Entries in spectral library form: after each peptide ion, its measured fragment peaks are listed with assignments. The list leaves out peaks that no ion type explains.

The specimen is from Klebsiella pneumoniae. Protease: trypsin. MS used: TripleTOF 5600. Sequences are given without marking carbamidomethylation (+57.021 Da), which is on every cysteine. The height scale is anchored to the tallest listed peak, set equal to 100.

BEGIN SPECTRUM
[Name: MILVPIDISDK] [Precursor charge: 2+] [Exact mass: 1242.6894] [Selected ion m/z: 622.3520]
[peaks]
886.492	6 y8
787.423	31 y7
769.411	5 y7-H2O
641.316	11 int. PIDISD
577.285	20 y5
462.253	18 y4
439.259	10 int. PIDI
358.212	12 b3
349.179	17 y3
331.157	5 y3-H2O
326.171	61 int. PID
245.131	50 b2
217.134	100 a2
213.159	6 int. LV
211.143	8 int. PI
201.121	13 int. IS
147.110	6 y1
130.088	9 y1-NH3
104.054	13 immonium M
86.096	36 immonium L/I
84.080	6 immonium K-NH3
END SPECTRUM
Probability correct: 99%